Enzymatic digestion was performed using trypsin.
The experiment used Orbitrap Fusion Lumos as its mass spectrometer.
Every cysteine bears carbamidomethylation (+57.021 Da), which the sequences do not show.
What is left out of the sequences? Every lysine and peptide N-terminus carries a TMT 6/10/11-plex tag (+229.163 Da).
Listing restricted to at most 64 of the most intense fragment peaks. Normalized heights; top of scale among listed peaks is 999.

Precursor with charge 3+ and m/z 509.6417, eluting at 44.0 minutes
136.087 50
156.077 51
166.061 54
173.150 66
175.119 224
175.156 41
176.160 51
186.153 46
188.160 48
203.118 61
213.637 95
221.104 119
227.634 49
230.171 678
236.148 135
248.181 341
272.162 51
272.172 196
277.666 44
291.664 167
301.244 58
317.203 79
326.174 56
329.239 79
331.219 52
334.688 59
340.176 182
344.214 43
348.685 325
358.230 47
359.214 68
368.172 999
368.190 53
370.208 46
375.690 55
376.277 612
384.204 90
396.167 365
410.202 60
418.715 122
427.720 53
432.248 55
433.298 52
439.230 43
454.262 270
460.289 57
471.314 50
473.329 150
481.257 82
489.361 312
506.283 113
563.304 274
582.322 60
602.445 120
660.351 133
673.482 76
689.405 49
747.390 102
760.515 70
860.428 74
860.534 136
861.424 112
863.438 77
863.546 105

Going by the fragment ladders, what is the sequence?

The precursor ion (m/z 509.6417, charge 3+) has a neutral mass of 1525.903 Da.

The y ions, taken from the C-terminus, build up from water plus a proton (19.018):
y1 376.277: +357.259 = K(+229.16)
y2 489.361: +113.084 = L/I
y3 602.445: +113.084 = L/I
y4 673.482: +71.037 = A
y5 760.515: +87.033 = S
Last y ion to whole peptide (MH+): 766.40 = a gap, not read here

b fragments, read from the N-terminus, starting with one proton (1.007):
b1 317.203: +316.196 = S with the terminal +229.16
b2 454.262: +137.059 = H
b3 582.322: +128.060 = Q

Given the precursor mass, the b ion at 582.322 and the y ion at 760.515 break bonds that are 185.08 apart: possibly A + N, or G + Q

Putting the steps together: SHQ{185.08}SALLK. This is not a full sequence. Each L may be isoleucine.

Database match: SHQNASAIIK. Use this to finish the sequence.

185.08: NA, 185.080 by calculation
The peptide's calculated mass is 1525.898 Da.

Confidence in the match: confident, 99%
Explained peaks:
ion	m/z
whole tag	230.17
y1	376.28
b4++	348.69
y2	489.36
b2	454.26
b4-NH3++	340.18
b3++	291.66
b6-H2O++	418.72
y3	602.45
b5++	384.20
b1	317.20
y4	673.48
y5	760.52
b3	582.32
b5-NH3++	375.69
b6++	427.72
internal SAI	272.16
b2++	227.63